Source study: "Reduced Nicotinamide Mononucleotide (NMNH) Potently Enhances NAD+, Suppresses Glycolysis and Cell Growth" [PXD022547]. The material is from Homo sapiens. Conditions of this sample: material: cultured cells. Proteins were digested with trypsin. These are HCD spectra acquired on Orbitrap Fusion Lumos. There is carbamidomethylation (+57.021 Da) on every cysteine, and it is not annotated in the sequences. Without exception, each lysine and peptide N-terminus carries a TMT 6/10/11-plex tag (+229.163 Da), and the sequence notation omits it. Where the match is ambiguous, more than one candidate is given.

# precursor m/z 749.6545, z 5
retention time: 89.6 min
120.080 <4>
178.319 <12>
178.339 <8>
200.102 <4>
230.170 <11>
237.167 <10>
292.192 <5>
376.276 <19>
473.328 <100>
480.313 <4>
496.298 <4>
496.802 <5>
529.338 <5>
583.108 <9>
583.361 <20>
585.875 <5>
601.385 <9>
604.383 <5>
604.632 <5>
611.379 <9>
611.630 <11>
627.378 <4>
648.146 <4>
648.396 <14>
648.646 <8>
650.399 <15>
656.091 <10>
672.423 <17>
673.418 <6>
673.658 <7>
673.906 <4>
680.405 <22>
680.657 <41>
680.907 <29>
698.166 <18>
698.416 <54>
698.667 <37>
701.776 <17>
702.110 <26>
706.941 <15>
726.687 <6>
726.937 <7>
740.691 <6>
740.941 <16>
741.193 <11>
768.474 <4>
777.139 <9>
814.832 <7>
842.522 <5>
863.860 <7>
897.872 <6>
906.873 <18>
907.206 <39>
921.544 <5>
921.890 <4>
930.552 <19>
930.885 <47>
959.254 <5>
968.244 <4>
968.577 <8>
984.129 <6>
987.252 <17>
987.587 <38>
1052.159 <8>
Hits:
  EIKEVIELPVKHPELFEALGIAQPK (99%)
Modifications: only the fixed ones
Mass error: -1.4 ppm
Share of listed intensity explained: 54%
Protein match: 26S proteasome regulatory subunit 8 (PSMC5, P62195)
Residues: 160-184
Neutral mass: 3743.236 Da
Residues whose order the peaks leave open: E1-V5, P9-K11, P13-E14
Peak labels: 120.080 -> imm(F), 200.102 -> internal-AQ, 230.170 -> cleaved tag, 237.167 -> y2^2+, 376.276 -> y1, 473.328 -> y2, 529.338 -> b5^2+, 585.875 -> b6^2+, 601.385 -> y3, 650.399 -> b7^2+, 656.091 -> b11^3+, 672.423 -> y4, 701.776 -> b12^3+, 702.110 -> b12^3+ isotope, 706.941 -> b8^2+, 768.474 -> y5-NH3, 777.139 -> b14^3+, 814.832 -> b15^3+, 842.522 -> y6, 863.860 -> b16^3+, 906.873 -> b17^3+, 907.206 -> b17^3+ isotope, 930.552 -> b18^3+, 930.885 -> b18^3+ isotope, 968.244 -> b19^3+, 968.577 -> b19^3+ isotope, 987.252 -> b20^3+, 987.587 -> b20^3+ isotope, 1052.159 -> b12^2+